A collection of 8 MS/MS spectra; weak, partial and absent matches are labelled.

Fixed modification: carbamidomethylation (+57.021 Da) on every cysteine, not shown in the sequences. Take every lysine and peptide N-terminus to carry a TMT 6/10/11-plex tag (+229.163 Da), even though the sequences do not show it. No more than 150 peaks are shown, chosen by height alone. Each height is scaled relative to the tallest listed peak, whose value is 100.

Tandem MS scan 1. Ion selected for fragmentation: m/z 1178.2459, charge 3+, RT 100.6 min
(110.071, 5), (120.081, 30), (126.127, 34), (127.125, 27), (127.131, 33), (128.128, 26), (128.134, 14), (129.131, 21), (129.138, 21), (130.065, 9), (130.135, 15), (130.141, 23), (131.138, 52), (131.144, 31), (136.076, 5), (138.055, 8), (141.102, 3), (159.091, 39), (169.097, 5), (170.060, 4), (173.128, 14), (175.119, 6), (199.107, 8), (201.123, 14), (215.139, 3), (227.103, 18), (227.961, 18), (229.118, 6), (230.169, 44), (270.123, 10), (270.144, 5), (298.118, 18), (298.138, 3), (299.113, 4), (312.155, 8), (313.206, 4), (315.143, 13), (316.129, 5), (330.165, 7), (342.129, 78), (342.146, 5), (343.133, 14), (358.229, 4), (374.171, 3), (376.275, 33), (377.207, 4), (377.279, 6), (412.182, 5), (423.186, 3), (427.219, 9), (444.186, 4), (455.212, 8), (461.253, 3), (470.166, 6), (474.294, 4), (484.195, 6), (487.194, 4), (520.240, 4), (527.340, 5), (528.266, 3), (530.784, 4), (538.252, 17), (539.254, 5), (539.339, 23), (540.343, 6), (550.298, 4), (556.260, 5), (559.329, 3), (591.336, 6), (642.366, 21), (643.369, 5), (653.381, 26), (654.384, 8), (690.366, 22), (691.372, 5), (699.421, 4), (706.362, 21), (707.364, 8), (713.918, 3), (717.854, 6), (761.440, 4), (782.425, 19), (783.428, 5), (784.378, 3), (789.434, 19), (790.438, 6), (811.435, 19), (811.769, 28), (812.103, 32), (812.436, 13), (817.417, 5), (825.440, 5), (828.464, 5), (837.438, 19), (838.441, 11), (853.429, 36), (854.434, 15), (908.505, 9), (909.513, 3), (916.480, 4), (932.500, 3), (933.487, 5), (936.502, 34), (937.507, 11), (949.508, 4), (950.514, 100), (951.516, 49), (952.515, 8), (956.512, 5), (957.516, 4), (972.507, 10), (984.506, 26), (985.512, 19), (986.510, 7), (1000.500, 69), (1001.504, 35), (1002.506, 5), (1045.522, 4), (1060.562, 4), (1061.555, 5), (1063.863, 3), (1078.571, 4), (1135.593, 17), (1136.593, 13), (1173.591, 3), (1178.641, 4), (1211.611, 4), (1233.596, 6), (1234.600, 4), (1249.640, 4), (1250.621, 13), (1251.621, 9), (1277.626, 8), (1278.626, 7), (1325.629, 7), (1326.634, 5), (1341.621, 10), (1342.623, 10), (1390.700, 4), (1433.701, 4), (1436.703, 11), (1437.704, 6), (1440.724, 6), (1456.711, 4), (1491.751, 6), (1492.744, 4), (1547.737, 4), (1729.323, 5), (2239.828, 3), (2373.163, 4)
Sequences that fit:
1) M[+15.9949]ITDFFPEDITVEWQWNGQPAENYK (prob. 99%)
Molecular formula: C157[13C]8H236N34[15N]2O48S
Cleavages seen: 14 of 24
Annotated peaks:
376.275,y1
539.339,y2
653.381,y3
782.425,y4
950.514,y6
1078.571,y7
1135.593,y8
1249.640,y9
377.207,b1
591.336,b3
706.362,b4
853.429,b5
1000.500,b6
1341.621,b9
932.500,y6-H2O
933.487,y6-NH3
1060.562,y7-H2O
1061.555,y7-NH3
530.784,y7-H2O++
527.340,b3-CH4SO
642.366,b4-CH4SO
789.434,b5-CH4SO
936.502,b6-CH4SO
1277.626,b9-CH4SO
1390.700,b10-CH4SO
1436.703,b10-H2O
1491.751,b11-CH4SO
825.440,a5
972.507,a6
141.102,int. PA-CO
169.097,int. PA
173.128,int. TV-CO
199.107,int. PE-CO
201.123,int. TV
215.139,int. IT
227.103,int. PE
229.118,int. DI
298.118,int. EW-H2O
298.138,int. PAE
312.155,int. ITD-H2O
315.143,int. WQ
316.129,int. EW
330.165,int. ITD
342.129,int. PED
374.171,int. FPE
412.182,int. PAEN
444.186,int. EWQ
455.212,int. PEDI
556.260,int. PEDIT
120.081,F immonium
136.076,Y immonium
159.091,W immonium
230.169,cleaved tag
126.127,tag reporter
127.125,tag reporter
127.131,tag reporter
128.128,tag reporter
128.134,tag reporter
129.131,tag reporter
129.138,tag reporter
130.135,tag reporter
130.141,tag reporter
131.138,tag reporter
131.144,tag reporter
343.133,int. PED isotope
377.279,y1 isotope
540.343,y2 isotope
643.369,b4-CH4SO isotope
654.384,y3 isotope
707.364,b4 isotope
783.428,y4 isotope
790.438,b5-CH4SO isotope
854.434,b5 isotope
937.507,b6-CH4SO isotope
951.516,y6 isotope
952.515,y6 2nd isotope
1001.504,b6 isotope
1002.506,b6 2nd isotope
1136.593,y8 isotope
1278.626,b9-CH4SO isotope
1342.623,b9 isotope
1437.704,b10-H2O isotope
1492.744,b11-CH4SO isotope

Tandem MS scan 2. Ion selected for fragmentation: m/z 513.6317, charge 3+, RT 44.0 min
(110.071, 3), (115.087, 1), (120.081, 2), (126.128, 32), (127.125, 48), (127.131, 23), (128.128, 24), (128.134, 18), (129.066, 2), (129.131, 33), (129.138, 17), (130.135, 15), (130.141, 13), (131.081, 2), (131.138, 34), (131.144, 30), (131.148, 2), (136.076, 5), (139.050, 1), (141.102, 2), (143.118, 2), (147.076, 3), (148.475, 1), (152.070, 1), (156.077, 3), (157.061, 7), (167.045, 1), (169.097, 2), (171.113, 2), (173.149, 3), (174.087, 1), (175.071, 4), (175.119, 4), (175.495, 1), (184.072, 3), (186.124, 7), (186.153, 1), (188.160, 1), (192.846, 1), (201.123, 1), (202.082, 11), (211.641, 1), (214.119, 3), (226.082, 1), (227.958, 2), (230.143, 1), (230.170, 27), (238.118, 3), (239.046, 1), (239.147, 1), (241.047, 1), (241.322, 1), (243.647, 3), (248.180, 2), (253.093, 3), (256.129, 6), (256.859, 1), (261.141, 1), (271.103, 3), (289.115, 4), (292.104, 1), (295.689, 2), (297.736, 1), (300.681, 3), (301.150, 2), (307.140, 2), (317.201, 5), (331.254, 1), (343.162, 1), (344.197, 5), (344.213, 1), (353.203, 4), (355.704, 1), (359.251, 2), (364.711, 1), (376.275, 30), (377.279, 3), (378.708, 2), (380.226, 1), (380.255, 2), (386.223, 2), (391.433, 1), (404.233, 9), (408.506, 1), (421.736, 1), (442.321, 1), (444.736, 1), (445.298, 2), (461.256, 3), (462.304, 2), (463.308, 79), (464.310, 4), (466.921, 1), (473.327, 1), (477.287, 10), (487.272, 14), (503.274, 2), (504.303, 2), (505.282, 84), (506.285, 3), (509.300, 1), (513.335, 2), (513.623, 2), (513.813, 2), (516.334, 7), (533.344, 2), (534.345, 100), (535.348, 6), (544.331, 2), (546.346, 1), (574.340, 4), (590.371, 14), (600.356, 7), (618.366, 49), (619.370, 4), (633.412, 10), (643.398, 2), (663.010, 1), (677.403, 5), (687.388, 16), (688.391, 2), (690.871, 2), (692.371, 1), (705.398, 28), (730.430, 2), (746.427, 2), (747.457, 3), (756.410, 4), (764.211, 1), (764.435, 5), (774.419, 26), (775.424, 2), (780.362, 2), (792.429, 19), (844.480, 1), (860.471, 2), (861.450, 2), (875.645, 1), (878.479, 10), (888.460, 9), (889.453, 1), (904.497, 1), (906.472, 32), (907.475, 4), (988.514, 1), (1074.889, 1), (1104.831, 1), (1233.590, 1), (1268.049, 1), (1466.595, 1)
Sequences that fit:
1) SSTISSNVASK (prob. 99%)
Molecular formula: C59[13C]8H117N15[15N]2O23
Cleavages seen: 10 of 10
From protein: Keratin, type II cytoskeletal 2 epidermal (KRT2, P35908)
Annotated peaks:
376.275,y1
463.308,y2
534.345,y3
633.412,y4
747.457,y5
317.201,b1
404.233,b2
505.282,b3
618.366,b4
705.398,b5
792.429,b6
906.472,b7
359.251,y1-NH3
445.298,y2-H2O
516.334,y3-H2O
730.430,y5-NH3
904.497,y7-NH3
386.223,b2-H2O
487.272,b3-H2O
600.356,b4-H2O
687.388,b5-H2O
774.419,b6-H2O
888.460,b7-H2O
988.514,b8-NH3
477.287,a3
590.371,a4
677.403,a5
764.435,a6
878.479,a7
143.118,int. VA-CO
147.076,int. SS-CO
157.061,int. SS-H2O
171.113,int. VA
174.087,int. SN-CO
175.071,int. SS
184.072,int. SN-H2O
186.124,int. NV-CO
201.123,int. IS
202.082,int. SN
214.119,int. NV
271.103,int. SSN-H2O
289.115,int. SSN
301.150,int. SNV
230.170,cleaved tag
126.128,tag reporter
127.125,tag reporter
127.131,tag reporter
128.128,tag reporter
128.134,tag reporter
129.131,tag reporter
129.138,tag reporter
130.135,tag reporter
130.141,tag reporter
131.138,tag reporter
131.144,tag reporter
131.148,tag reporter
377.279,y1 isotope
464.310,y2 isotope
506.285,b3 isotope
535.348,y3 isotope
619.370,b4 isotope
688.391,b5-H2O isotope
775.424,b6-H2O isotope
907.475,b7 isotope

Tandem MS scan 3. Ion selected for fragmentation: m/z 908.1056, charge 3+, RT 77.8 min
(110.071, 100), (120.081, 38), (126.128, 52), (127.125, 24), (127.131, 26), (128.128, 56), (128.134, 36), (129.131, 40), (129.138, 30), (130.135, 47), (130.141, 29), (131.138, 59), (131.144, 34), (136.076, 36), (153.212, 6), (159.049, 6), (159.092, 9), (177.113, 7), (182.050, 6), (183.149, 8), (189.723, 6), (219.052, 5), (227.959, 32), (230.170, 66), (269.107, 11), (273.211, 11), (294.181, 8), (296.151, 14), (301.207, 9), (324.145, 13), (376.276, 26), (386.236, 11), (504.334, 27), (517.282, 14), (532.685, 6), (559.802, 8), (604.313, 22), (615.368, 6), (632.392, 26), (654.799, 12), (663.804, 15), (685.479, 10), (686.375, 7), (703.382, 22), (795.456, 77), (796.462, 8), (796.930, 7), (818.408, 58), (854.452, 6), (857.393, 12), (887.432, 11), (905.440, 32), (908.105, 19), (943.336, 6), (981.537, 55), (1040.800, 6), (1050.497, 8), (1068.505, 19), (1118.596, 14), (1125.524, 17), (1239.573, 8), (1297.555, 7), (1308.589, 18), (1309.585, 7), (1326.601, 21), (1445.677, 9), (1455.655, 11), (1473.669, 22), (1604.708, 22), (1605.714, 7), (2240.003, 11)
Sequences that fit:
1) ASESVDSYGNSFMHWYQQK (prob. 99%)
Molecular formula: C116[13C]8H178N28[15N]2O37S
Cleavages seen: 17 of 18
Annotated peaks:
376.276,y1
504.334,y2
632.392,y3
795.456,y4
981.537,y5
1118.596,y6
559.802,y6++
301.207,b1
517.282,b3
604.313,b4
703.382,b5
818.408,b6
905.440,b7
1068.505,b8
1125.524,b9
1239.573,b10
1326.601,b11
1473.669,b12
1604.708,b13
615.368,y3-NH3
887.432,b7-H2O
1050.497,b8-H2O
1308.589,b11-H2O
1455.655,b12-H2O
273.211,a1
1445.677,a12
908.105,precursor+++
269.107,int. MH
296.151,int. HW-CO
324.145,int. HW
110.071,H immonium
120.081,F immonium
136.076,Y immonium
159.092,W immonium
230.170,cleaved tag
126.128,tag reporter
127.125,tag reporter
127.131,tag reporter
128.128,tag reporter
128.134,tag reporter
129.131,tag reporter
129.138,tag reporter
130.135,tag reporter
130.141,tag reporter
131.138,tag reporter
131.144,tag reporter
796.462,y4 isotope
1309.585,b11-H2O isotope
1605.714,b13 isotope

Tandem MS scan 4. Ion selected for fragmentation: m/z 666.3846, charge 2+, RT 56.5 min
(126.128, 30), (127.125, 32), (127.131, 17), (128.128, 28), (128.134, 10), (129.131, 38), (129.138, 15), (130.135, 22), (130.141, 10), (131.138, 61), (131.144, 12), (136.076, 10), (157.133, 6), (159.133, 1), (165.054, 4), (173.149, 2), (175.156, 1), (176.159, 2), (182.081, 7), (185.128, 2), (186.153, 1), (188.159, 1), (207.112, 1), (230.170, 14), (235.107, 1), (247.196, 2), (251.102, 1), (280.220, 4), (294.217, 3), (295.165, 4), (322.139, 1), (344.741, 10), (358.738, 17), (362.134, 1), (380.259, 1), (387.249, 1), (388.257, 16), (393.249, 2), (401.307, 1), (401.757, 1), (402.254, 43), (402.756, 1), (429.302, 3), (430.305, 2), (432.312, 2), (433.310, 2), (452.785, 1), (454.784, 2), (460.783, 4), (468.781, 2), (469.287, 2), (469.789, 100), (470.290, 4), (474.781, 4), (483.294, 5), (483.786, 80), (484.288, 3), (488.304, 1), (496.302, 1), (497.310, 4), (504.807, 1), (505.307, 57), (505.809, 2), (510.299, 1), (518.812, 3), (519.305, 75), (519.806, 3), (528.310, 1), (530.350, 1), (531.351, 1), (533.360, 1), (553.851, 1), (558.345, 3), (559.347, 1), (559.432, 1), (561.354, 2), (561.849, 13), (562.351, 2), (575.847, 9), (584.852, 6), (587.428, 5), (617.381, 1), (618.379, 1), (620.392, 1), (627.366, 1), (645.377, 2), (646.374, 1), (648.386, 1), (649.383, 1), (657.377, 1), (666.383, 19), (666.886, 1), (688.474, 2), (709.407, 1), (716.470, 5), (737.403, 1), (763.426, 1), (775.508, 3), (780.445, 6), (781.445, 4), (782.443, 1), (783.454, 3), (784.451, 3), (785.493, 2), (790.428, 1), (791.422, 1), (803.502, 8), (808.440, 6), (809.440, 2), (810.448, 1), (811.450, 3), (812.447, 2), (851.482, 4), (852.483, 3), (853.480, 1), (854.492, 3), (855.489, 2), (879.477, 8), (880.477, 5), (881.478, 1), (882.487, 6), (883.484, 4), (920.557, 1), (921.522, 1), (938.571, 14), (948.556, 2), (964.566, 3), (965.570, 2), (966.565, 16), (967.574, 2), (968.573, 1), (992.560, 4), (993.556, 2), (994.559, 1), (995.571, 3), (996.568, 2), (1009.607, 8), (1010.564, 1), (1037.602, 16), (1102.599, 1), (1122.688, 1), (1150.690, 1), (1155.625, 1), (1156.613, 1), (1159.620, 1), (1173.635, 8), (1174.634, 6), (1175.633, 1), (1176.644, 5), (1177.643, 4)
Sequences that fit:
1) KESYAIY (prob. 99%)
Molecular formula: C57[13C]8H100N10[15N]2O17
Cleavages seen: 6 of 6
From protein: Histone H2B (His2B, P02283)
Annotated peaks:
182.081,y1
295.165,y2
587.428,b1
716.470,b2
803.502,b3
966.565,b4
483.786,b4++
1037.602,b5
519.305,b5++
1150.690,b6
575.847,b6++
785.493,b3-H2O
948.556,b4-H2O
474.781,b4-H2O++
510.299,b5-H2O++
559.432,a1
688.474,a2
775.508,a3
938.571,a4
1009.607,a5
1122.688,a6
657.377,precursor-H2O++
666.383,precursor++
322.139,int. SYA
136.076,Y immonium
230.170,cleaved tag
126.128,tag reporter
127.125,tag reporter
127.131,tag reporter
128.128,tag reporter
128.134,tag reporter
129.131,tag reporter
129.138,tag reporter
130.135,tag reporter
130.141,tag reporter
131.138,tag reporter
131.144,tag reporter
484.288,b4++ isotope
519.806,b5++ isotope
666.886,precursor++ isotope
967.574,b4 isotope
968.573,b4 2nd isotope

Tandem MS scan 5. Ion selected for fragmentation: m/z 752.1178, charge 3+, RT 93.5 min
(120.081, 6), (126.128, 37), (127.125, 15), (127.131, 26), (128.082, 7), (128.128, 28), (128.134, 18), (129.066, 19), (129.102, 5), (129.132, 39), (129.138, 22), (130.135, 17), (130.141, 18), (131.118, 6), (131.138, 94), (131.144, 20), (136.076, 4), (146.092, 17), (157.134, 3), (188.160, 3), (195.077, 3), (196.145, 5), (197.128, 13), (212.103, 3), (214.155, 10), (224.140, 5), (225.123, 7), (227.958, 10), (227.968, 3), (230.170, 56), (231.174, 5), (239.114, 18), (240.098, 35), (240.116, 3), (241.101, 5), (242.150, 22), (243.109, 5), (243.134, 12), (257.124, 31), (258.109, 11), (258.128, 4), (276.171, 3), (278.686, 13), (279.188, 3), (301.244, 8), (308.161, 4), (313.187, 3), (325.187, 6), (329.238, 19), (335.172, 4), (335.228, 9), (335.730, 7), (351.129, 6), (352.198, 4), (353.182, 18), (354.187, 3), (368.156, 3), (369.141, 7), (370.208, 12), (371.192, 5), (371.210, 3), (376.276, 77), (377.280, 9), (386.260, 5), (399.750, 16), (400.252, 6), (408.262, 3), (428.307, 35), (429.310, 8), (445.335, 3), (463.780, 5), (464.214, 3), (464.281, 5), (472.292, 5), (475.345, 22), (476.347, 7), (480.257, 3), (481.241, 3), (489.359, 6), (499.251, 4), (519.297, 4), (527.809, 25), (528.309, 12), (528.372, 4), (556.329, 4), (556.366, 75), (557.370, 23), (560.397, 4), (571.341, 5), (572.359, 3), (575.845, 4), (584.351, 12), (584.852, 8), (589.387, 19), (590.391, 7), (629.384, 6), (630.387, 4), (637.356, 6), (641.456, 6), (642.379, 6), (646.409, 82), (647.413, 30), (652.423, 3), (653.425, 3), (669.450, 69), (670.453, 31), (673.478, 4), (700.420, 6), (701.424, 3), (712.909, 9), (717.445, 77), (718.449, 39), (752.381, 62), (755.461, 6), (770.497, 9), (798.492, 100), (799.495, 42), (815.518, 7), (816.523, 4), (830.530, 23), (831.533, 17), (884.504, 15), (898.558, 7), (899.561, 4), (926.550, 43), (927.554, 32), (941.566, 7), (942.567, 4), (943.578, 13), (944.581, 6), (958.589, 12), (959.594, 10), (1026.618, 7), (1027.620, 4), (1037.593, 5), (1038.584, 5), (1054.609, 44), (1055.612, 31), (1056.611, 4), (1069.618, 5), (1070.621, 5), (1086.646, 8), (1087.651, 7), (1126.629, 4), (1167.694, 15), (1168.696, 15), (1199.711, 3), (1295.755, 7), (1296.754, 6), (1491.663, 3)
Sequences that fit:
1) VVQLEQQLQQLAGNVK with an M+1 precursor (prob. 99%)
Molecular formula: C94[13C]8H175N25[15N]2O29
Cleavages seen: 15 of 15
Annotated peaks:
376.276,y1
475.345,y2
589.387,y3
646.409,y4
717.445,y5
830.530,y6
958.589,y7
1086.646,y8
329.238,b1
428.307,b2
556.366,b3
669.450,b4
798.492,b5
926.550,b6
1054.609,b7
1167.694,b8
1295.755,b9
572.359,y3-NH3
629.384,y4-NH3
700.420,y5-NH3
941.566,y7-NH3
1069.618,y8-NH3
652.423,b4-NH3
301.244,a1
528.372,a3
641.456,a4
770.497,a5
898.558,a6
1026.618,a7
129.066,int. AG
214.155,int. QL-CO
225.123,int. LE-H2O
240.098,int. EQ-H2O
242.150,int. QL
243.109,int. AGN
243.134,int. LE
257.124,int. QQ
258.109,int. EQ
313.187,int. QLA
353.182,int. QLE-H2O
370.208,int. QQL
371.192,int. QLE
499.251,int. QLEQ
230.170,cleaved tag
126.128,tag reporter
127.125,tag reporter
127.131,tag reporter
128.128,tag reporter
128.134,tag reporter
129.132,tag reporter
129.138,tag reporter
130.135,tag reporter
130.141,tag reporter
131.138,tag reporter
131.144,tag reporter
231.174,cleaved tag isotope
241.101,int. EQ-H2O isotope
258.128,int. QQ isotope
354.187,int. QLE-H2O isotope
371.210,int. QQL isotope
377.280,y1 isotope
429.310,b2 isotope
476.347,y2 isotope
557.370,b3 isotope
590.391,y3 isotope
630.387,y4-NH3 isotope
647.413,y4 isotope
653.425,b4-NH3 isotope
670.453,b4 isotope
701.424,y5-NH3 isotope
718.449,y5 isotope
799.495,b5 isotope
831.533,y6 isotope
899.561,a6 isotope
927.554,b6 isotope
942.567,y7-NH3 isotope
959.594,y7 isotope
1027.620,a7 isotope
1055.612,b7 isotope
1056.611,b7 2nd isotope
1070.621,y8-NH3 isotope
1087.651,y8 isotope
1168.696,b8 isotope
1296.754,b9 isotope

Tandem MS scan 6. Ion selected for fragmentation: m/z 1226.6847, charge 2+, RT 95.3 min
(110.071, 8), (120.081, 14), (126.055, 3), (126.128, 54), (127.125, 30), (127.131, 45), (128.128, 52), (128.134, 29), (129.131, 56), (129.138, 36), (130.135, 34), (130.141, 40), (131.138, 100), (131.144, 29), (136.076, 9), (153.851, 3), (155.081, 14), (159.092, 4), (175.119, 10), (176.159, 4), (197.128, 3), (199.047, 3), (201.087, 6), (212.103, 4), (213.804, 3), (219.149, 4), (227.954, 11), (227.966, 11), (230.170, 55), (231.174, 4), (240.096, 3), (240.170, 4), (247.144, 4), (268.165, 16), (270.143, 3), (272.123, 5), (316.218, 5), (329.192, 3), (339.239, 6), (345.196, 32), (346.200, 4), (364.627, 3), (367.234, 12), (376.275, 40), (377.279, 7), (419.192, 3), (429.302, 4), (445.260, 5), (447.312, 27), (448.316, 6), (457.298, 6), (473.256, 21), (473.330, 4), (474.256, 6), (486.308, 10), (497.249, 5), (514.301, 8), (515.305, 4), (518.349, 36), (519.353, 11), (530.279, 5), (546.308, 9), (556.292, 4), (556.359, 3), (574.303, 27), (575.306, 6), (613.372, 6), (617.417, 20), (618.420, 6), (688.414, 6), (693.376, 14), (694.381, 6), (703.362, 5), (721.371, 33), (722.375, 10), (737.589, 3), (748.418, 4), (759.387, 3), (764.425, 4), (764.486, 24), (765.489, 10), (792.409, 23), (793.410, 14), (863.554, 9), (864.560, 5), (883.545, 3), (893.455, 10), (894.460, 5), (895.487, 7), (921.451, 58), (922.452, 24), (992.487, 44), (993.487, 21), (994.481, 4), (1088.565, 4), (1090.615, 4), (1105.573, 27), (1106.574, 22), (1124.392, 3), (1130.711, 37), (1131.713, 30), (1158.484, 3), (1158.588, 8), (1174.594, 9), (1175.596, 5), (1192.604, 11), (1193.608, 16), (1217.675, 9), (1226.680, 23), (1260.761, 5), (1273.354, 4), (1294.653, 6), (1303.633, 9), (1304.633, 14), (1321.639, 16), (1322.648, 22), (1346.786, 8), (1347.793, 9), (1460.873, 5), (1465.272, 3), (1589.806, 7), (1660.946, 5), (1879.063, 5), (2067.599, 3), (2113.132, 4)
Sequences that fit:
1) DQTFAEALSEPGLVFVAAK with an M+1 precursor (prob. 99%)
Molecular formula: C107[13C]8H181N23[15N]2O33
Cleavages seen: 16 of 18
From protein: Cathepsin D (cathD, Q7K485)
Annotated peaks:
376.275,y1
447.312,y2
518.349,y3
617.417,y4
764.486,y5
863.554,y6
1130.711,y9
1346.786,y11
345.196,b1
473.256,b2
574.303,b3
721.371,b4
792.409,b5
921.451,b6
992.487,b7
1105.573,b8
1192.604,b9
1321.639,b10
429.302,y2-H2O
556.292,b3-H2O
703.362,b4-H2O
1174.594,b9-H2O
1303.633,b10-H2O
445.260,a2
546.308,a3
693.376,a4
893.455,a6
1217.675,precursor-NH3++
155.081,int. PG
201.087,int. AE
219.149,int. VF-CO
247.144,int. VF
268.165,int. PGL
272.123,int. AEA
367.234,int. PGLV
419.192,int. FAEA
514.301,int. PGLVF
613.372,int. PGLVFV
120.081,F immonium
230.170,cleaved tag
126.128,tag reporter
127.125,tag reporter
127.131,tag reporter
128.128,tag reporter
128.134,tag reporter
129.131,tag reporter
129.138,tag reporter
130.135,tag reporter
130.141,tag reporter
131.138,tag reporter
131.144,tag reporter
231.174,cleaved tag isotope
346.200,b1 isotope
377.279,y1 isotope
448.316,y2 isotope
474.256,b2 isotope
515.305,int. PGLVF isotope
519.353,y3 isotope
575.306,b3 isotope
618.420,y4 isotope
694.381,a4 isotope
722.375,b4 isotope
765.489,y5 isotope
793.410,b5 isotope
864.560,y6 isotope
894.460,a6 isotope
922.452,b6 isotope
993.487,b7 isotope
1106.574,b8 isotope
1131.713,y9 isotope
1175.596,b9-H2O isotope
1193.608,b9 isotope
1304.633,b10-H2O isotope
1322.648,b10 isotope
1347.793,y11 isotope

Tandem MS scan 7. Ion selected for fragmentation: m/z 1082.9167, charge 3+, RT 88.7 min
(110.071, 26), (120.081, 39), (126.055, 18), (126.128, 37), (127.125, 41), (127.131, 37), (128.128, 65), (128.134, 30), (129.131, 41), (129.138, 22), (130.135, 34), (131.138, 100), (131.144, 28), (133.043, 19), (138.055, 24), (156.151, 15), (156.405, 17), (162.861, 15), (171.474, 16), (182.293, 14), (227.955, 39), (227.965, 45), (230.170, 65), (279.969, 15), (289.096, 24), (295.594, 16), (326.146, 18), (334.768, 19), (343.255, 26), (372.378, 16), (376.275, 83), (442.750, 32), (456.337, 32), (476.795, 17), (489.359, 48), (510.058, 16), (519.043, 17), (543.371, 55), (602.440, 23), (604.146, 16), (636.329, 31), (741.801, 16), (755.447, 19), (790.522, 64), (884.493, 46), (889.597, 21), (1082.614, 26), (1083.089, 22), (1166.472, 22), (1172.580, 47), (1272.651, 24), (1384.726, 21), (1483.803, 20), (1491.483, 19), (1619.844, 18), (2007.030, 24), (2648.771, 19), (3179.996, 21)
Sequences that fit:
1) LISPDECQVIVDGEQQSQTVSTLLK with an M+1 precursor (prob. 98%)
Molecular formula: C134[13C]8H239N33[15N]2O48S
Cleavages seen: 13 of 24
From protein: Short stop, isoform H (shot, A1Z9J3)
Annotated peaks:
376.275,y1
489.359,y2
602.440,y3
790.522,y5
889.597,y6
343.255,b1
456.337,b2
543.371,b3
755.447,b5
884.493,b6
1172.580,b8
1384.726,b10
1483.803,b11
289.096,int. CQ
133.043,C(cam) immonium
230.170,cleaved tag
126.128,tag reporter
127.125,tag reporter
127.131,tag reporter
128.128,tag reporter
128.134,tag reporter
129.131,tag reporter
129.138,tag reporter
130.135,tag reporter
131.138,tag reporter
131.144,tag reporter

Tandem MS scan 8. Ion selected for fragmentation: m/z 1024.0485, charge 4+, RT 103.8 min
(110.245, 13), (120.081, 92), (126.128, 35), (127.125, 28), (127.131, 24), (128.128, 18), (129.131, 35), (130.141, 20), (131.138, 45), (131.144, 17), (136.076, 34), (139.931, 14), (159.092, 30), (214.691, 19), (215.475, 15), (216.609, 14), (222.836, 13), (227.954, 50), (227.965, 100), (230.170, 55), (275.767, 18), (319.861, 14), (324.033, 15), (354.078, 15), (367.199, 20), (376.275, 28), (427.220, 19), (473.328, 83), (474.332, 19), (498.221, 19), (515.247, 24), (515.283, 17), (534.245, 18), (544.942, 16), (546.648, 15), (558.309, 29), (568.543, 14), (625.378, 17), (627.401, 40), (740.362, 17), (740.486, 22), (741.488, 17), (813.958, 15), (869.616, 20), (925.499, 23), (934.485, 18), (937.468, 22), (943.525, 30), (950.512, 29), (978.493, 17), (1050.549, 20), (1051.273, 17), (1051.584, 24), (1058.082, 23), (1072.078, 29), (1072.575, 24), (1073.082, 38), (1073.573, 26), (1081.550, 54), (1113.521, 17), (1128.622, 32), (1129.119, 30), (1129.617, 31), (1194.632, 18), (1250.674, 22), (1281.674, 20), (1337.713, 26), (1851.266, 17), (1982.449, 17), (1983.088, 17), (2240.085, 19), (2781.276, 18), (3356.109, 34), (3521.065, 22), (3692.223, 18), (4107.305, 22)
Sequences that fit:
1) VAAGVLCELAADKEGAEIIEQEGATGPLTDLLHSR with an M+1 precursor (prob. 60%)
Annotated peaks:
625.378,y5
1051.584,y9
1337.713,y13
627.401,b5
740.486,b6
943.525,b14++
1072.078,b17++
1128.622,b18++
230.170,cleaved tag
126.128,tag reporter
127.125,tag reporter
127.131,tag reporter
128.128,tag reporter
129.131,tag reporter
130.141,tag reporter
131.138,tag reporter
131.144,tag reporter
741.488,b6 isotope
1072.575,b17++ isotope
1073.082,b17++ 2nd isotope
1129.119,b18++ isotope
1129.617,b18++ 2nd isotope

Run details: Sample: Drosophila melanogaster. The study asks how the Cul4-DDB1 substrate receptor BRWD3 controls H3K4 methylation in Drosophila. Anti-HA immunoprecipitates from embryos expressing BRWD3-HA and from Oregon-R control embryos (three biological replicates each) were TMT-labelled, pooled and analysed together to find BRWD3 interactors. The sample: material: embryos; time: 18-24 h after egg laying; extract: anti-HA immunoprecipitation; mixed conditions: BRWD3-HA IP and Oregon-R control IP, 3 replicates each. Peptides were generated by digestion with trypsin. Data were collected with HCD fragmentation on Orbitrap Fusion.